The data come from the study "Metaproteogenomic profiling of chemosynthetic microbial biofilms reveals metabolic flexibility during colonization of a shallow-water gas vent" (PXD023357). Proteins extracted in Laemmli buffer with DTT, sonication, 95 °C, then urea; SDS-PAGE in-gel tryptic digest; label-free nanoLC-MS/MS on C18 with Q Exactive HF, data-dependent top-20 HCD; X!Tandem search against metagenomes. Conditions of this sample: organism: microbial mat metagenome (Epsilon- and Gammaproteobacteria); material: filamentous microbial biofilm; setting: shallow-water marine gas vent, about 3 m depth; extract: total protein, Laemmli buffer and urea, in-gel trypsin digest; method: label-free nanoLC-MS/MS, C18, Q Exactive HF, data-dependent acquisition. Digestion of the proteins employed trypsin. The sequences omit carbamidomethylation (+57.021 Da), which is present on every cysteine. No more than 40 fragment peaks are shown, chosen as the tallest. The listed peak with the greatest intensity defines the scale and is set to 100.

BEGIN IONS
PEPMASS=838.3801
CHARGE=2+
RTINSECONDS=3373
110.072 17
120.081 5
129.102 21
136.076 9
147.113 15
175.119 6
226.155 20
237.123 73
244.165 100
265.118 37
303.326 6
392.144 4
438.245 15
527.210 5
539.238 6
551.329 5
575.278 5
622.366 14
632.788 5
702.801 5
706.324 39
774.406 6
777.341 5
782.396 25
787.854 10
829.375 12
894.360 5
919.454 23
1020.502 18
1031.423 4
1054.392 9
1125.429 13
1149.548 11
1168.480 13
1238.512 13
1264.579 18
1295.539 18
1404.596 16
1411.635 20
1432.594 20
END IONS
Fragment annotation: 110.072 imm H, 120.081 imm F, 129.102 y1-18, 136.076 imm Y, 147.113 y1, 226.155 y2-18, 237.123 a2, 244.165 y2, 265.118 b2, 392.144 int FDE, 438.245 y4, 527.210 b4, 551.329 y5, 575.278 y10^2+, 622.366 y6, 632.788 y11^2+, 706.324 y12^2+, 782.396 y7, 787.854 y13^2+, 829.375 parent-18^2+, 894.360 b7, 919.454 y8, 1020.502 y9, 1054.392 b8, 1125.429 b9, 1149.548 y10, 1238.512 b10, 1264.579 y11, 1295.539 b11, 1404.596 a12, 1411.635 y12, 1432.594 b12
Sequences that fit:
  TYFDETHCAIGHPK - high
Modified residues: only the fixed ones
Formula: C74H106N20O23S
Precursor mass error: -0.2 ppm
Explained intensity: 93%
Bond coverage: 13 of 13
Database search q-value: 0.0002
Precursor neutral mass: 1674.746 Da
Order not fixed by the main ion series: none